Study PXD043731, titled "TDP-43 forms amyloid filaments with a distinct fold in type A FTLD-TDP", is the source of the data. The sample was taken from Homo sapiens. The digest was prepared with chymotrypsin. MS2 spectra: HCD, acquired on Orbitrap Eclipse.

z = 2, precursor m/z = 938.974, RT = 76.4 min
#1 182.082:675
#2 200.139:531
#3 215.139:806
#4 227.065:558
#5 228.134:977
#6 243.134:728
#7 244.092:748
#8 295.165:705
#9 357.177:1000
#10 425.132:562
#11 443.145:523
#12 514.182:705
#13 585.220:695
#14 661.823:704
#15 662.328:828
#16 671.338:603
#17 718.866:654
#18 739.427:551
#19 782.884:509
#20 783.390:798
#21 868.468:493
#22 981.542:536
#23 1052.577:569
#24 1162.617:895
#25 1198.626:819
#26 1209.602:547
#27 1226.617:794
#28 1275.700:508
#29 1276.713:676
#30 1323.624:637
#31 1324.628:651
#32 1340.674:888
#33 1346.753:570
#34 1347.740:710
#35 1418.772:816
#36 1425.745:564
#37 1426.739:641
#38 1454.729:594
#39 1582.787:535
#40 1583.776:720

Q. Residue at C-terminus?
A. The residue is tyrosine (Y).

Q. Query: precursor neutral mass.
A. That works out to 1875.933 Da: (m/z − 1.00728) × 2.

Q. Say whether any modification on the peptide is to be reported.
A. Negative.

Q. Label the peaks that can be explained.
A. 182.082 -> y1 +Y | 295.165 -> y2 +L | 1162.617 -> y9 | 1275.700 -> y10 +I | 1346.753 -> y11 +A | 244.092 -> b2 +QD | 1226.617 -> b11 | 1340.674 -> b12 +N | 1582.787 -> b14 +LE | 227.065 -> b2-NH3 | 443.145 -> b4-NH3 | 514.182 -> b5-NH3 | 585.220 -> b6-NH3 | 1209.602 -> b11-NH3 | 1323.624 -> b12-NH3 | 661.823 -> b12-H2O^2 | 662.328 -> b12-NH3^2 | 718.866 -> b13-NH3^2 | 782.884 -> b14-H2O^2 | 783.390 -> b14-NH3^2 | 1198.626 -> a11 | 200.139 -> internal IN-CO | 215.139 -> internal LE-CO | 228.134 -> internal IN | 243.134 -> internal LE | 357.177 -> internal NLE | 1276.713 -> y10 13C | 1324.628 -> b12-NH3 13C

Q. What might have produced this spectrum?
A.
1) QDSEAAINRQINLELY (very strong, 99%)

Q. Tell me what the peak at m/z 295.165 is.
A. m/z 295.165 is identified as y2, representing the last 2 residues (LY), charge 1+.